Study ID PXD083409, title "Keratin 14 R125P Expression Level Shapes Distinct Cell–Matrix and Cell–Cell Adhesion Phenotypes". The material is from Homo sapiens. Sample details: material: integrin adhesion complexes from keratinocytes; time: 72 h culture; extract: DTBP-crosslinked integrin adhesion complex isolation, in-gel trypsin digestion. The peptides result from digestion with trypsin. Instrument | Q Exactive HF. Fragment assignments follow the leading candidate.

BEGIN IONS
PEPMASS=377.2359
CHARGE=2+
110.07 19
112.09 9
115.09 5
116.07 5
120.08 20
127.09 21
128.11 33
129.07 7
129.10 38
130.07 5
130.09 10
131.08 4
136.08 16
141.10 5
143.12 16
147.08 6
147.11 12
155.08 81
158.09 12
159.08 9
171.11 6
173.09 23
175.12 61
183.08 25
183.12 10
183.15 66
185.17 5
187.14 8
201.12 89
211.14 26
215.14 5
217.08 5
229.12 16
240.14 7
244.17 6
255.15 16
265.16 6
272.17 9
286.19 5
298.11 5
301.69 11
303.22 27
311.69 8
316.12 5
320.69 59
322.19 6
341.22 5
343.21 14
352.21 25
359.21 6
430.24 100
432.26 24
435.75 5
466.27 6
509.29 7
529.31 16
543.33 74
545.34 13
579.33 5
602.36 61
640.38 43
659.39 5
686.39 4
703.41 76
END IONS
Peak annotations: 175.12 (y1) | 272.17 (y2) | 343.21 (y3) | 430.24 (y4) | 543.33 (y5) | 640.38 (y6) | 320.69 (y6 2+) | 211.14 (b2) | 158.09 (y1-NH3) | 255.15 (y2-NH3) | 311.69 (y6-H2O 2+) | 183.15 (a2) | 466.27 (internal PLSAP) | 112.09 (R-NH3 immonium)
Peptide: IPLSAPR
Confidence: 90%
Could also be: LPLSAPR, 10%
Mods: none | Calculated mass: 752.4545 Da | Share of listed intensity explained: 38% | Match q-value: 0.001 | Measured neutral mass: 752.457 Da | Order not fixed by the main ion series: none